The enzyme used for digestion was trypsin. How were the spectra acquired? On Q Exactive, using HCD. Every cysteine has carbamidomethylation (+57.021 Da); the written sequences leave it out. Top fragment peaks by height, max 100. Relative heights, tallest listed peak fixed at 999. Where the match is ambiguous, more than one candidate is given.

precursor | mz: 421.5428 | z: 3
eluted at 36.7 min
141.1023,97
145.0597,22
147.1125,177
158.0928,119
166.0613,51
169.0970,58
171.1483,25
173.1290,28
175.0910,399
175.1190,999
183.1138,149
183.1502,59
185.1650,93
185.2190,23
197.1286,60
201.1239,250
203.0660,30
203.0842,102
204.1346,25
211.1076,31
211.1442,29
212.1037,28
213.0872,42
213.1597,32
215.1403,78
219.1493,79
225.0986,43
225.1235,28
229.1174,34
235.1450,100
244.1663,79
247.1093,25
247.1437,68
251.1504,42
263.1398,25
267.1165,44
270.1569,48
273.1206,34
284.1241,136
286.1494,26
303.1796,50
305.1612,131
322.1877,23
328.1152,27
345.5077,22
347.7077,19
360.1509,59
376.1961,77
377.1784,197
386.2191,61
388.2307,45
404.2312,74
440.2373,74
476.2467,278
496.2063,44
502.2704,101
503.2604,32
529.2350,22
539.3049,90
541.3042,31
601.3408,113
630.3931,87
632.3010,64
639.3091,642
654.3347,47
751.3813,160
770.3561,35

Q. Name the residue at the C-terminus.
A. R (arginine).

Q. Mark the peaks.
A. y1-NH3 158.0928, y1 175.1190, a2 201.1239, b2-H2O 211.1076, b2 229.1174, y4(2+) 270.1569, PAD internal 284.1241, y2-NH3 286.1494, y2 303.1796, DPD internal 328.1152, y9(3+) 345.5077, y6(2+) 376.1961, y3 440.2373, PADPD internal 496.2063, y4 539.3049, y5 654.3347, y6 751.3813

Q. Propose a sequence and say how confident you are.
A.
  EVPADPDVHQR [near certain]
Likely also present: AMYVSDR (2+, m/z 421.20): b2 203.0842, y3 377.1784, y4 476.2467, y5 639.3091, y6 770.3561